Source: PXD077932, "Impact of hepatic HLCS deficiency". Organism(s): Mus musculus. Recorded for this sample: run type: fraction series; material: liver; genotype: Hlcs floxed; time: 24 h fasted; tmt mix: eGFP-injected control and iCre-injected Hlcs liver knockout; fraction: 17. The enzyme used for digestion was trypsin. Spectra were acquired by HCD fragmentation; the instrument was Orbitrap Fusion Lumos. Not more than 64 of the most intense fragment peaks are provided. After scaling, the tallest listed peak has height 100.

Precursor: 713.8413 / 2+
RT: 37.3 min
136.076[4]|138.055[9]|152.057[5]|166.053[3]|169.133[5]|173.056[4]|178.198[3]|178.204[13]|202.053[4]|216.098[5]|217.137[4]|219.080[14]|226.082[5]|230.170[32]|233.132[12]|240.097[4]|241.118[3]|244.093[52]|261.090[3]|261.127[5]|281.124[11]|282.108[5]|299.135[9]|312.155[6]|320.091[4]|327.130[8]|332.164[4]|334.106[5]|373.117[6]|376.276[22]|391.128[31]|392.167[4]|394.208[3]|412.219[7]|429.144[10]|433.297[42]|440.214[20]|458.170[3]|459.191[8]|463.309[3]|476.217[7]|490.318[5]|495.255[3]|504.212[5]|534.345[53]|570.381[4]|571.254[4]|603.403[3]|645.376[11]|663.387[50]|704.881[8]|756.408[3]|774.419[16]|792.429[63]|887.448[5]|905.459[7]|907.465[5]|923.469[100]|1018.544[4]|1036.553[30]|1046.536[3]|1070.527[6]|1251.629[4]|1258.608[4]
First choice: GDAM[+15.9949]IMEETGK[+229.1629]
How sure: firm
PTMs: oxidation on M4 and a TMT 6/10/11-plex tag on K11 | Chemical formula: C55[13C]4H100N13[15N]O22S2 | Precursor error: -0.1 ppm | Matched intensity: 78% | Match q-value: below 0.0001 | Protein: Proliferation-associated protein 2G4 (Pa2g4, P50580) | Protein's organism: Mus musculus | Observed mass: 1425.668 Da | Residues the ladder does not order: G1-D2
Fragment matches:
  376.276 y(1) +K[+229.1629]
  433.297 y(2) +G
  534.345 y(3) +T
  663.387 y(4) +E
  792.429 y(5) +E
  923.469 y(6) +M
  1036.553 y(7) +I
  173.056 b(2) +GD
  244.093 b(3) +A
  391.128 b(4) +M[+15.9949]
  504.212 b(5) +I
  645.376 y(4)-H2O
  774.419 y(5)-H2O
  905.459 y(6)-H2O
  1018.544 y(7)-H2O
  226.082 b(3)-H2O
  327.130 b(4)-CH4SO
  373.117 b(4)-H2O
  440.214 b(5)-CH4SO
  571.254 b(6)-CH4SO
  216.098 a(3)
  476.217 a(5)
  219.080 int. AM[+15.9949]
  233.132 int. M[+15.9949]I-CO
  261.090 int. ME
  261.127 int. M[+15.9949]I
  332.164 int. AM[+15.9949]I
  334.106 int. DAM[+15.9949]
  392.167 int. M[+15.9949]IM
  230.170 whole tag